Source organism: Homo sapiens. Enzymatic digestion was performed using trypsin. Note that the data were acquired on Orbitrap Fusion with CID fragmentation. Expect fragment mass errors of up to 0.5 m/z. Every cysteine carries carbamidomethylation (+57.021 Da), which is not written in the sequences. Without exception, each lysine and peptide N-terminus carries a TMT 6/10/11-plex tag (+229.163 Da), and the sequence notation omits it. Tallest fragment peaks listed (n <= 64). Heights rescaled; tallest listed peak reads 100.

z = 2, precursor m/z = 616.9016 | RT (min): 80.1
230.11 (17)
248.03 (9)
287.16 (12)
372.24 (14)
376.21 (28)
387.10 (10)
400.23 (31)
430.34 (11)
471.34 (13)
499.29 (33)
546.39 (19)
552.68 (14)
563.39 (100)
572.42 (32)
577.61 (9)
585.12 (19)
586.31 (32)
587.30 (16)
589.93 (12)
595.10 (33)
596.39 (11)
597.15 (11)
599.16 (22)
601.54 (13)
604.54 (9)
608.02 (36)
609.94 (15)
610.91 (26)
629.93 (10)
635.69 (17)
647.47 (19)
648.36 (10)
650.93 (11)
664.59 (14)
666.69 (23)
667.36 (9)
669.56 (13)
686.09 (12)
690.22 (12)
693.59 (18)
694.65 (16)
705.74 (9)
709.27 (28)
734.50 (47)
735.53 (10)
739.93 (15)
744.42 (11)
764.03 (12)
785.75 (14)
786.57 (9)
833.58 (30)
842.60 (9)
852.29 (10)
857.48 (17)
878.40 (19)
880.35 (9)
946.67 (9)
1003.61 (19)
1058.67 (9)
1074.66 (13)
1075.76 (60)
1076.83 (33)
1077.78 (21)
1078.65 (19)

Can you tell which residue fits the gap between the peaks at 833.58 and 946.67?
The distance between the peaks is 113.09, which fits the residue mass of leucine or isoleucine (L/I), 113.08.

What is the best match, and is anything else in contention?
GLVSLSAK
Confidence: 98%

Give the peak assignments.
287.16 -> b1; 372.24 -> a2; 376.21 -> y1; 400.23 -> b2; 471.34 -> a3; 499.29 -> b3; 586.31 -> b4; 587.30 -> b4+i; 608.02 -> precursor-H2O^2; 647.47 -> y4; 648.36 -> y4+i; 734.50 -> y5; 735.53 -> y5+i; 833.58 -> y6; 857.48 -> b7; 946.67 -> y7

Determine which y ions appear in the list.
y1, y4, y5, y6 and y7.

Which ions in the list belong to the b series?
b1, b2, b3, b4 and b7.